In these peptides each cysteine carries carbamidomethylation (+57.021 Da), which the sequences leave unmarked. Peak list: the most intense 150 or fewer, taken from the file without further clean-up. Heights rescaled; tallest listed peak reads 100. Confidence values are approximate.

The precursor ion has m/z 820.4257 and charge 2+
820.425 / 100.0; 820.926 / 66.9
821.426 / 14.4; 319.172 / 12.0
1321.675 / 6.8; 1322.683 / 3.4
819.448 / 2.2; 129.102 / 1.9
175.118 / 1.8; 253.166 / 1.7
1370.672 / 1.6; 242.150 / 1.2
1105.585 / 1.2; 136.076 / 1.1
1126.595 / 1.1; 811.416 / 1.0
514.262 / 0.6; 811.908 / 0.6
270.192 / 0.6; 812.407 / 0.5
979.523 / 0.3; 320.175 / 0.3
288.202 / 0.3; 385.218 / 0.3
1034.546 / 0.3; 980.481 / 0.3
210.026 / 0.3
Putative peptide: LRDEFGVYLIDSGR (0.50); alternatively LRDEFGVYIIDSGR (0.50)
Mass alone cannot separate the I and L versions.
Fragment ions, assuming the first:
y1	175.118
y3	319.172
y9	979.523
y10	1126.595
y12	1370.672
b2	270.192
b3	385.218
b4	514.262
b8	980.481
b11	1321.675
b2-17	253.166
precursor-18^2	811.416
precursor-17^2	811.908
precursor^2	820.425
Imm-Y	136.076
y3 13C	320.175
precursor-17^2 13C	812.407
precursor^2 13C	820.926
precursor^2 13C2	821.426
b11 13C	1322.683

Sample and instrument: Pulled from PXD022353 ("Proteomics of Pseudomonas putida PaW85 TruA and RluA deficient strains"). The biological source of the sample is Pseudomonas putida KT2440. Sample details: strain: PaW85 (KT2440 isogenic); material: whole cells; genotype: wild type; medium: M9 glucose + casamino acids; time: mid-log phase. The protein sample was treated with trypsin for digestion. Note that the instrument was LTQ Orbitrap XL.